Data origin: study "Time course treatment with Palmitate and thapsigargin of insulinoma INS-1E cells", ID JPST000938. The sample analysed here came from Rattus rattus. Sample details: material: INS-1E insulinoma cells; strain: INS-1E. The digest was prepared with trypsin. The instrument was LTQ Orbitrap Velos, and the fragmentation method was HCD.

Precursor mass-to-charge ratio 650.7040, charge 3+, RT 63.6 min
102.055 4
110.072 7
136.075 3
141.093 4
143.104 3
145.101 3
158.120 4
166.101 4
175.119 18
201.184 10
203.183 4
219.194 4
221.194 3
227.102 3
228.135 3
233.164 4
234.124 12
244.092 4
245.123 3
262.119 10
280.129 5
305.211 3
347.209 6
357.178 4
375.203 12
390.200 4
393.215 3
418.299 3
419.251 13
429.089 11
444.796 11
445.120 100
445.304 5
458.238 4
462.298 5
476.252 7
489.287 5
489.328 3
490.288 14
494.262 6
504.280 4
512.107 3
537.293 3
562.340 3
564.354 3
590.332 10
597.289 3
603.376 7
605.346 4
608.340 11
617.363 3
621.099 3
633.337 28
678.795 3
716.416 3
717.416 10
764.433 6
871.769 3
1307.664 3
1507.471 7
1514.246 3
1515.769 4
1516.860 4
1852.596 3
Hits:
  [iTRAQ8plex]-NAININELFIEISR (prob. 0.99)
PTMs: an iTRAQ 8-plex tag on the N-terminus
Cleavages seen: 8 of 13
Observed mass: 1949.090 Da
Peaks accounted for:
m/z 102.055: immonium E
m/z 175.119: y1+
m/z 245.123: y2-NH3+
m/z 305.211: tag ion
m/z 357.178: INE internal
m/z 390.200: ELF internal
m/z 419.251: b1+
m/z 462.298: a2+
m/z 490.288: b2+
m/z 504.280: y4+
m/z 603.376: b3+
m/z 608.340: y10-H2O++
m/z 617.363: y5+
m/z 717.416: b4+
m/z 764.433: y6+